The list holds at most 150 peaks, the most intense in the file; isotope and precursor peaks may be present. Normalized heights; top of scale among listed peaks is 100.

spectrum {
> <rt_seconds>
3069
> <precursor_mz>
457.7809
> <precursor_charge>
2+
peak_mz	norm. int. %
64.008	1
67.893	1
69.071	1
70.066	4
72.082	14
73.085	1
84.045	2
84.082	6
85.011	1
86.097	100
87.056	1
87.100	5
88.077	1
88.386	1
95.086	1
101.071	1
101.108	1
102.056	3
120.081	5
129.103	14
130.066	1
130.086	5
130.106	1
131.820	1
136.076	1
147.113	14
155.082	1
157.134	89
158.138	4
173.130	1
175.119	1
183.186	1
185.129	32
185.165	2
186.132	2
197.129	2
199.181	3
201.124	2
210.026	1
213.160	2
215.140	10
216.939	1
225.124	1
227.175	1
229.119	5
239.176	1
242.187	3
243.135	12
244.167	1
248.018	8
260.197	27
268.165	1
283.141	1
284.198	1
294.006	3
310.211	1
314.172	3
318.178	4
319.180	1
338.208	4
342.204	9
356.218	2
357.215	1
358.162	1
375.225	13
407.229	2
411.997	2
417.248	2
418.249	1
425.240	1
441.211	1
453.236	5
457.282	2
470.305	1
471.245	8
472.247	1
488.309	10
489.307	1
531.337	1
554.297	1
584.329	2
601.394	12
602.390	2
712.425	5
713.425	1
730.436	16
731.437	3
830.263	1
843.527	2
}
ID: ALELLDLK, confident, 99%
Mods: none
Formula: C42H75N9O13
Calculated mass: 913.5484 Da
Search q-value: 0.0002
Source protein: Methyltransferase (FUG_LOCUS18707, A0A2H3H3J1)
Location: 39-46
Taxon: Gibberella zeae
Observed mass: 913.547 Da
Order not shown by the fragments: none
Assigned peaks: 84.05 imm. E-H2O; 84.08 imm. K-NH3; 86.10 imm. L/I; 87.10 imm. L/I iso1; 101.11 imm. K; 102.06 imm. E; 129.10 y1-H2O; 130.09 y1-NH3; 130.11 y1-H2O iso1; 147.11 y1; 157.13 a2; 158.14 a2 iso1; 185.13 b2; 186.13 b2 iso1; 199.18 LL-CO internal; 201.12 LD-CO internal; 215.14 LE-CO internal; 225.12 LE-H2O internal; 227.18 LL internal; 229.12 LD internal; 242.19 y2-H2O; 243.14 LE internal; 260.20 y2; 314.17 b3; 338.21 LEL-H2O internal; 342.20 LLD internal; 356.22 LEL internal; 357.22 y3-H2O; 375.23 y3; 471.25 ELLD internal; 472.25 ELLD internal iso1; 488.31 y4; 601.39 y5; 712.43 y6-H2O; 713.43 y6-H2O iso1; 730.44 y6; 731.44 y6 iso1; 843.53 y7

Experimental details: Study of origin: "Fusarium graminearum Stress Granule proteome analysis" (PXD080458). Taxonomy: Fusarium graminearum. Stress granule-enriched fraction separated by SDS-PAGE; bands excised and trypsin digested; EASY-nLC-1000 with PepMap C18, 90 min gradient; Q Exactive, positive mode, data-dependent top-10 HCD. Sample details: extract: stress granule-enriched fraction. For digestion, trypsin was used. Acquisition instrument: Q Exactive.